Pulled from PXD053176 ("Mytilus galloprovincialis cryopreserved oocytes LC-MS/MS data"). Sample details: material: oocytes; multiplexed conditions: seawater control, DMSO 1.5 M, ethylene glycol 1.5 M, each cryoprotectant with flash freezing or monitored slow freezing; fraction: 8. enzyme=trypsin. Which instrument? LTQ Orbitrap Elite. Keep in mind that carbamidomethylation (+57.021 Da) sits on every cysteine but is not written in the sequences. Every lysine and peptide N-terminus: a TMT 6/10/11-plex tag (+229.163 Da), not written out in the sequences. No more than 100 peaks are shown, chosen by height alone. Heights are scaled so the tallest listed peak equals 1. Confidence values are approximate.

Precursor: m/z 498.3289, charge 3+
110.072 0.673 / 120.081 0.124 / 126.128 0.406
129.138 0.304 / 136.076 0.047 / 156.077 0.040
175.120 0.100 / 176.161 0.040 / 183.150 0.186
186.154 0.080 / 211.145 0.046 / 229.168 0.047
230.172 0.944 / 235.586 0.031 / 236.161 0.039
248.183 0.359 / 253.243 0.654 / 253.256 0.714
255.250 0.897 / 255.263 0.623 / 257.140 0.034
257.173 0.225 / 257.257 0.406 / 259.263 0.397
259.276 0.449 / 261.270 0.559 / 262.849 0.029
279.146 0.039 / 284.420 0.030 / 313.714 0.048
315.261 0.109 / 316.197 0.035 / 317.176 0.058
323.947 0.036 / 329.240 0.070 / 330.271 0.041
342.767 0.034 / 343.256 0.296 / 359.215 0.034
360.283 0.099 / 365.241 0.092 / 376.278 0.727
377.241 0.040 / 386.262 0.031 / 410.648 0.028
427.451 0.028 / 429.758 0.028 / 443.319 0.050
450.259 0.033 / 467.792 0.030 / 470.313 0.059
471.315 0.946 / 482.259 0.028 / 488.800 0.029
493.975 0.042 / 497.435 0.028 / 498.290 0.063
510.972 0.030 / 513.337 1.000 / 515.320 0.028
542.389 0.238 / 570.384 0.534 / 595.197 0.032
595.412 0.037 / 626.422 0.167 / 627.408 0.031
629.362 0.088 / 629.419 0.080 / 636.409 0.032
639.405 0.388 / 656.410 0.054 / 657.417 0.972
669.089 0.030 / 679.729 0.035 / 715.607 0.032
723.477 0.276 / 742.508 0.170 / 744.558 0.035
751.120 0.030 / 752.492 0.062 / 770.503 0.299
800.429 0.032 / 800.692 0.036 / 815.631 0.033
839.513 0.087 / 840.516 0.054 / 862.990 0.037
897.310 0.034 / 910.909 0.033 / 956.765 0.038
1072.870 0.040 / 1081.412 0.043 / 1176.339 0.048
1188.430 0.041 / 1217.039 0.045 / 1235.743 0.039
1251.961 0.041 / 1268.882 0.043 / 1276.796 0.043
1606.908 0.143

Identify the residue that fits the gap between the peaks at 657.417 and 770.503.
Measured gap 113.086 versus residue mass 113.084: a match to leucine or isoleucine (L/I).

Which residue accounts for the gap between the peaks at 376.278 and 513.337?
A gap of 137.059 fits histidine (H), residue mass 137.059.

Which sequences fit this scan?
LQVSLPIHK (0.99)

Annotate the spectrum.
| m/z | ion |
|---|---|
| 513.337 | y2+ |
| 657.417 | b4+ |
| 471.315 | b2+ |
| 230.172 | cleaved tag |
| 376.278 | y1+ |
| 110.072 | H immonium |
| 570.384 | b3+ |
| 126.128 | reporter ion |
| 639.405 | b4-H2O+ |
| 129.138 | reporter ion |
| 770.503 | b5+ |
| 343.256 | b1+ |
| 723.477 | y4+ |
| 542.389 | a3+ |
| 257.173 | y2++ |
| 183.150 | int LP-CO |
| 742.508 | a5+ |
| 626.422 | y3+ |
| 315.261 | a1+ |
| 629.419 | a4+ |
| 752.492 | b5-H2O+ |
| 443.319 | a2+ |
| 313.714 | y3++ |
| 211.145 | int LP |

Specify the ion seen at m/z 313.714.
The ion at m/z 313.714 is y3++, corresponding to the last 3 residues (IHK), charge 2+.

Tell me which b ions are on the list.
b1, b2, b3, b4 and b5.